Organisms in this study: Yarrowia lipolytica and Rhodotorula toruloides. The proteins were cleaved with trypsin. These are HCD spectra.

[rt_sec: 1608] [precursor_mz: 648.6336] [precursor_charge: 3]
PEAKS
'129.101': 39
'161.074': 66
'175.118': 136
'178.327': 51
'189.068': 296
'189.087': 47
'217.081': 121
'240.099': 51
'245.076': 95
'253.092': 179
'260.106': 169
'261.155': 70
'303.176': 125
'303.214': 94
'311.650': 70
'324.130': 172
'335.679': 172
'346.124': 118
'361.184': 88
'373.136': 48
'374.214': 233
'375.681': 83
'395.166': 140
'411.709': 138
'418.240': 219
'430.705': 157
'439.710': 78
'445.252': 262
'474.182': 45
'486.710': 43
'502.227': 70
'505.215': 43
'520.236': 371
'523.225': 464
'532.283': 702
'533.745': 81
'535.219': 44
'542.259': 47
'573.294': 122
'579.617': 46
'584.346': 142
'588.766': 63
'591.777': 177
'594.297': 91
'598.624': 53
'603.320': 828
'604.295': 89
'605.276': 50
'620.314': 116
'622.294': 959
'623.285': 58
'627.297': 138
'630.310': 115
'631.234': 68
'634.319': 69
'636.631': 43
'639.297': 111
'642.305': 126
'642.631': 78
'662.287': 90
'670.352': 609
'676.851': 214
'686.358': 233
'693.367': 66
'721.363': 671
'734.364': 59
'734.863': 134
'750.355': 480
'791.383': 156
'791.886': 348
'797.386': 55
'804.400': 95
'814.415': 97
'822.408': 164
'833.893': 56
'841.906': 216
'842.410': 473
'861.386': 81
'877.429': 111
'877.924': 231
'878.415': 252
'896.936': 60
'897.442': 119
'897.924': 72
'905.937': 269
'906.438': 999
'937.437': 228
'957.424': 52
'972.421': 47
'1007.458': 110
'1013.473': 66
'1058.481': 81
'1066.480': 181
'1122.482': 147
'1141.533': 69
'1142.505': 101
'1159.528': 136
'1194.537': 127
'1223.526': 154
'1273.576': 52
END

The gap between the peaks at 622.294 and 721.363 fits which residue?
Taking the difference yields 99.069, in agreement with valine (V), residue mass 99.068.

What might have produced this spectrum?
1. DHAAQVVTDEQM(+15.99)ASAAQR, 99%

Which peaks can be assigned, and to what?
175.12 (y1), 189.09 (int TD-CO), 217.08 (int TD), 245.08 (int DE), 253.09 (b2), 303.18 (y2), 311.65 (b6²⁺), 324.13 (b3), 346.12 (int TDE), 361.18 (b7²⁺), 373.14 (int DEQ), 374.21 (y3), 375.68 (y7²⁺), 395.17 (b4), 411.71 (b8²⁺), 430.71 (y8-H2O²⁺), 439.71 (y8²⁺), 445.25 (y4), 474.18 (int TDEQ), 505.22 (b5-H2O), 523.23 (b5), 532.28 (y5), 533.75 (b10²⁺), 588.77 (b11-H2O²⁺), 594.30 (a6), 603.32 (y6), 622.29 (b6), 627.30 (p-CH4SO³⁺), 642.63 (p-H2O³⁺), 662.29 (b12-H2O²⁺), 686.36 (y7-CH4SO), 693.37 (a7), 721.36 (b7), 750.36 (y7), 804.40 (b8-H2O), 814.42 (y8-CH4SO), 822.41 (b8), 861.39 (y8-NH3), 878.42 (y8), 937.44 (b9), 1007.46 (y9), 1058.48 (y10-CH4SO), 1066.48 (b10), 1122.48 (y10), 1159.53 (y11-CH4SO), 1194.54 (b11), 1223.53 (y11)
Probable co-eluting peptide: MGATNDSRPDNLPPSQGGK, 3+, precursor 647.97. Ions: 189.07 (b2), 260.11 (b3), 261.16 (y3), 573.29 (y6), 670.35 (y7)